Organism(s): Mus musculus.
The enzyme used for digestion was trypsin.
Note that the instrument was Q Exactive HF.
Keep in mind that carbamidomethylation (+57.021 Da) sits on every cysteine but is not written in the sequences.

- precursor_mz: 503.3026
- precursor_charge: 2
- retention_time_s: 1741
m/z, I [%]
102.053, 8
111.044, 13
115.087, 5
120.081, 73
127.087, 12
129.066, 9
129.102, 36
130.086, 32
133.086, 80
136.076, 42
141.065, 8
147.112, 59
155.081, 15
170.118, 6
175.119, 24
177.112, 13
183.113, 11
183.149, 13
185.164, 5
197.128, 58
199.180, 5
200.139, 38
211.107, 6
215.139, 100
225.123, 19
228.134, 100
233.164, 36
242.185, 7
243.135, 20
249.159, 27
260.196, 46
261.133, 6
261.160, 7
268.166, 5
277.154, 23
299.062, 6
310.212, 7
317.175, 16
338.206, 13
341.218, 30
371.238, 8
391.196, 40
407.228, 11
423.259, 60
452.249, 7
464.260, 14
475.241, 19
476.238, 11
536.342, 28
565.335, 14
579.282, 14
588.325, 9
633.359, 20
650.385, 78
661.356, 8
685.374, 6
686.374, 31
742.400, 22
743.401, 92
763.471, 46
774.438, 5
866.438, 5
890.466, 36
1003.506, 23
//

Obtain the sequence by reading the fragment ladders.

The precursor at m/z 503.3026 with charge 2+ has a neutral mass of 1004.591 Da.

For the y series, read from the C-terminus and start from water plus a proton (19.018):
y1 147.112: +128.094 = K
y2 260.196: +113.084 = L/I
y3 423.259: +163.063 = Y
y4 536.342: +113.083 = L/I
y5 650.385: +114.043 = N
y6 763.471: +113.086 = L/I
From the last y ion to the whole peptide (MH+): 242.13 = tentatively E + L/I, or K + N, order unknown

So far the sequence reads [gap 242.13]LNLYLK, with masses in place of the unread parts. L = Leu or Ile.

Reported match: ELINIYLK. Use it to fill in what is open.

EL accounts for the 242.13 gap (calc. 242.127).
Total: 1004.591 Da calculated, 1004.591 Da from the precursor.

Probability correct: 99%
Explained peaks: 147.11 [y1], 260.20 [y2], 423.26 [y3], 536.34 [y4], 650.39 [y5], 763.47 [y6], 243.14 [b2], 129.10 [y1-H2O], 130.09 [y1-NH3], 242.19 [y2-H2O], 633.36 [y5-NH3], 225.12 [b2-H2O], 338.21 [b3-H2O], 452.25 [b4-H2O], 565.34 [b5-H2O], 102.05 [a1], 215.14 [a2], 341.22 [int(LIN)], 391.20 [int(NIY)], 136.08 [imm. Y]
Probably co-isolated: IFGPIWNR, charge 2, m/z 501.78; its peaks: 175.12 [y1], 261.16 [b2], 475.24 [y3], 588.33 [y4], 685.37 [y5], 742.40 [y6]